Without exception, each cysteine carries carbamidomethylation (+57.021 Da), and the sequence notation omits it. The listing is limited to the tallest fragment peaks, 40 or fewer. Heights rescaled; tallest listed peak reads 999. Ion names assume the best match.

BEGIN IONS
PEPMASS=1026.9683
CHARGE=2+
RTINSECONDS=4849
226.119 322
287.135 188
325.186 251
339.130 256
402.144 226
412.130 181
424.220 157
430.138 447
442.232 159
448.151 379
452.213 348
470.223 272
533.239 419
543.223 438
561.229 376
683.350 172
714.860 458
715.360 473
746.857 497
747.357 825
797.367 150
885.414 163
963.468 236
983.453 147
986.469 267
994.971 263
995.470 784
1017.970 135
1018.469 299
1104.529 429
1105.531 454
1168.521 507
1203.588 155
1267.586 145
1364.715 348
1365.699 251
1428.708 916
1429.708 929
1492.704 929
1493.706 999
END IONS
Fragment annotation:
ion	m/z
y6	797.367
y7 +W	983.453
y9 +GQ	1168.521
y10 +V	1267.586
y12 +PQ	1492.704
y12^2	746.857
b4	448.151
b5 +L	561.229
b8 +PQV	885.414
y9-CH4SO	1104.529
y10-CH4SO	1203.588
y12-CH4SO	1428.708
y12-CH4SO^2	714.860
b4-H2O	430.138
b5-H2O	543.223
a5	533.239
parent-CH4SO^2	994.971
parent-H2O^2	1017.970
parent-NH3^2	1018.469
int PQV	325.186
y12-CH4SO^2 M+1	715.360
y12^2 M+1	747.357
y9-CH4SO M+1	1105.531
y12-CH4SO M+1	1429.708
y12 M+1	1493.706
Plausible peptides:
- EGTCLPQVGQWNM(ox)M(ox)NKK, probability 90%
Modifications: oxidation on M13 and oxidation on M14; Theoretical neutral mass: 2051.9227 Da; Precursor mass error: -0.3 ppm; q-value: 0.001; Neutral mass: 2051.922 Da; Order not shown by the fragments: E1-C4, P6-Q7, G9-Q10, N12-K17

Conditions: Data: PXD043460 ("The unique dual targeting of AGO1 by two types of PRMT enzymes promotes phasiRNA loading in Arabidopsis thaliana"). The sample analysed here came from Arabidopsis thaliana. The study examines arginine methylation of the Arabidopsis silencing effector AGO1 and the PRMT enzymes responsible. An AGO1 protein band excised from SDS-PAGE was digested and analysed by LC-MS/MS to map symmetric and asymmetric arginine dimethylation sites. Recorded for this sample: extract: in-gel trypsin digest. The digest was prepared with trypsin. Data acquired on Q Exactive.